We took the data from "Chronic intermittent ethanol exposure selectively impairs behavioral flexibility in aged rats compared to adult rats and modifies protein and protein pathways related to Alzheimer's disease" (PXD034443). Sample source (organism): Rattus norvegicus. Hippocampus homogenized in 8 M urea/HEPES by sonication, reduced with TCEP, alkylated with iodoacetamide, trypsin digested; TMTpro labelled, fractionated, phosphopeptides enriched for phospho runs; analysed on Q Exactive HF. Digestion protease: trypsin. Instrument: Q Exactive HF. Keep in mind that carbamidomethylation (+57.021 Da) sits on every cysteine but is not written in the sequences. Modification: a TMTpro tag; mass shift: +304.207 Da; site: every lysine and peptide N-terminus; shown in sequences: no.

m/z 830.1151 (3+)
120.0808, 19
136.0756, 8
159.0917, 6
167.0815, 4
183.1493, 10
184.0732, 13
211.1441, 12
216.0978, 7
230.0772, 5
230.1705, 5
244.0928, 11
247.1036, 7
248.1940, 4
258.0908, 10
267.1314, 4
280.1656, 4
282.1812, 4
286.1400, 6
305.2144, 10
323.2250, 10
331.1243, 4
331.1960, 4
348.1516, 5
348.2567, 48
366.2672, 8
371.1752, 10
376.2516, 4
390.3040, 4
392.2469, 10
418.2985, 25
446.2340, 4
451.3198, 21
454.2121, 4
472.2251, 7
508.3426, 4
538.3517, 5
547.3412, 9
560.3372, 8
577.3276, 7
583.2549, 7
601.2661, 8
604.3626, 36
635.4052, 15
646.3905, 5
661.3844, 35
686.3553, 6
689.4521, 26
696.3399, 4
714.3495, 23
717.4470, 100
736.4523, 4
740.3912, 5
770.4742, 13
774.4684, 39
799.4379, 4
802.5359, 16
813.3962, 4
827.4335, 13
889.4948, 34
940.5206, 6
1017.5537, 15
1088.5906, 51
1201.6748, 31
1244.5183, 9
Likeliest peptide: IGEGLDQALPCLTELILTNN [high, 99%]
Elemental formula: C102[13C]7H183N25[15N]2O36S | Calculated monoisotopic mass: 2487.3215 Da | Intensity explained: 43% | Cleavages seen: 10 of 19 | Peptide ends: one end was not made by the enzyme
Peak identities:
b8 1088.5906
b5 774.4684
b3 604.3626
b4 661.3844
b6 889.4948
b9 1201.6748
b1 418.2985
internal PCLTEL 714.3495
b7 1017.5537
internal GEG 244.0928
internal LPC 371.1752
intact tag 305.2144
internal PCLTE 601.2661
y2 247.1036
internal PCLT 472.2251
internal GLD 286.1400
y2-NH3 230.0772
y3 348.1516
y3-NH3 331.1243
internal ALP 282.1812
a1 390.3040